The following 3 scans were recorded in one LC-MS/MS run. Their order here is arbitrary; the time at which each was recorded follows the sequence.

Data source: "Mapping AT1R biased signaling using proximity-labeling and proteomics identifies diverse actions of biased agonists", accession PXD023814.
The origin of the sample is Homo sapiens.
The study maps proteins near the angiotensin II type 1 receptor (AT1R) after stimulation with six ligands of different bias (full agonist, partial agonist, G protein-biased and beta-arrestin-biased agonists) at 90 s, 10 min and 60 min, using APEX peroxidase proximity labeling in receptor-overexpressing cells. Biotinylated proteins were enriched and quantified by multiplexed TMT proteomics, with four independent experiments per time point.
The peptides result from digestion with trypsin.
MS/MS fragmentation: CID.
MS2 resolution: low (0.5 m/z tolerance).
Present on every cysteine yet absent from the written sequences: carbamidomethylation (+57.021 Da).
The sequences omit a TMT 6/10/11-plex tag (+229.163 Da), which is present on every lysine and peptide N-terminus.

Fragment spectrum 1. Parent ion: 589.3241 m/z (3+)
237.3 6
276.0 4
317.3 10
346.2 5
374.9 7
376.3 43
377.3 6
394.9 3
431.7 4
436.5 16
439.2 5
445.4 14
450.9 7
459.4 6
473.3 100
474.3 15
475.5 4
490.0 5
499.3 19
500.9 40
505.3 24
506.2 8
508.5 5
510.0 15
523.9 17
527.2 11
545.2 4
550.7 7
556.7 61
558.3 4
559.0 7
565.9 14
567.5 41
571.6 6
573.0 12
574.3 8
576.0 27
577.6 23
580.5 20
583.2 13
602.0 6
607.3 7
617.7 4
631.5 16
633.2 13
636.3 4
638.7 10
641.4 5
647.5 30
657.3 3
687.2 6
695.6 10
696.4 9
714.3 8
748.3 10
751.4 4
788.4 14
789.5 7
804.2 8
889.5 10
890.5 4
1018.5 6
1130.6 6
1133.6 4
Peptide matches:
1. ALINFTEDCPK (almost certain)
Peak annotations: 376.3 [y(1)]; 473.3 [y(2)]; 633.2 [y(3)]; 317.3 [y(3)(2+)]; 748.3 [y(4)]; 439.2 [y(5)(2+)]; 527.2 [b(3)]; 641.4 [b(4)]; 788.4 [b(5)]; 394.9 [b(5)(2+)]; 889.5 [b(6)]; 445.4 [b(6)(2+)]; 1018.5 [b(7)]; 510.0 [b(7)(2+)]; 1133.6 [b(8)]; 567.5 [b(8)(2+)]; 647.5 [b(9)(2+)]; 695.6 [b(10)(2+)]; 436.5 [b(6)-H2O(2+)]; 500.9 [b(7)-H2O(2+)]; 558.3 [b(8)-H2O(2+)]; 499.3 [a(3)]; 638.7 [b(9)-H2O(2+) or b(9)-NH3(2+)]; 583.2 [parent-H2O(3+)]; 377.3 [y(1) iso1]; 474.3 [y(2) iso1]; 789.5 [b(5) iso1]; 890.5 [b(6) iso1]
Recorded at 44.7 min

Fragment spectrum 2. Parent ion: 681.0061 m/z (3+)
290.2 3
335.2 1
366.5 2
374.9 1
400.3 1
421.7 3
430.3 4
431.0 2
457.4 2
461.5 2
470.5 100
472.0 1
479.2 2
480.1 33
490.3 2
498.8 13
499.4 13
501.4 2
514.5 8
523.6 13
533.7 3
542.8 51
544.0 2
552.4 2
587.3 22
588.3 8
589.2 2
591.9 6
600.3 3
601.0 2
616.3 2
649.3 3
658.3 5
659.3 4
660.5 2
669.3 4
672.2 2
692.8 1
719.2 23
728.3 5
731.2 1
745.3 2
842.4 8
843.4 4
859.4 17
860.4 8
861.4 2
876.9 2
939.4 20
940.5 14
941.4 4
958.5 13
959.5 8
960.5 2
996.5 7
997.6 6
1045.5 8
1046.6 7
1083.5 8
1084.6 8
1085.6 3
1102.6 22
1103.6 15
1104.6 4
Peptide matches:
1. GLTDDQVSGPPSAPAEDR (almost certain)
Peak annotations: 290.2 [y(2)]; 587.3 [y(5)]; 658.3 [y(6)]; 421.7 [y(8)(2+)]; 939.4 [y(9)]; 470.5 [y(9)(2+)]; 996.5 [y(10)]; 498.8 [y(10)(2+)]; 1083.5 [y(11)]; 400.3 [b(2)]; 501.4 [b(3)]; 616.3 [b(4)]; 859.4 [b(6)]; 958.5 [b(7)]; 480.1 [b(7)(2+)]; 1045.5 [b(8)]; 1102.6 [b(9)]; 600.3 [b(10)(2+)]; 1084.6 [b(9)-H2O]; 588.3 [y(5) iso1]; 860.4 [b(6) iso1]; 959.5 [b(7) iso1]; 1046.6 [b(8) iso1]; 1085.6 [b(9)-H2O iso1]; 1103.6 [b(9) iso1]
Recorded at 16.1 min

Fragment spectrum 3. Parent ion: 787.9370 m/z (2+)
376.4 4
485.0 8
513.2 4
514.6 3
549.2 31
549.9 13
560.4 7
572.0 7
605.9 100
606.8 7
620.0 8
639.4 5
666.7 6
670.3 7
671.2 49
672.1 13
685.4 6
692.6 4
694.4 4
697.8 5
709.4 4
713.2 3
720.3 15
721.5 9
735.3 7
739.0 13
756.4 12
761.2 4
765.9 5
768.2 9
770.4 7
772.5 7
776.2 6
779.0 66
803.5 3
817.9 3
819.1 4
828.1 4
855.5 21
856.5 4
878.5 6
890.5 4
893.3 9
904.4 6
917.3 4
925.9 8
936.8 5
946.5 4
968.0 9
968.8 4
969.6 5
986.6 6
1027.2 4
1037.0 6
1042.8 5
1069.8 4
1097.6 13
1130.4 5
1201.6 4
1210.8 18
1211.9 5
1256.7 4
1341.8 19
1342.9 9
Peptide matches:
1. NLDLAVLELMQS (almost certain)
Peak annotations: 720.3 [y(6)]; 890.5 [y(8)]; 685.4 [b(4)]; 756.4 [b(5)]; 855.5 [b(6)]; 1097.6 [b(8)]; 1210.8 [b(9)]; 1341.8 [b(10)]; 779.0 [parent-H2O(2+)]; 721.5 [y(6) iso1]; 856.5 [b(6) iso1]; 1211.9 [b(9) iso1]; 1342.9 [b(10) iso1]
Recorded at 82.3 min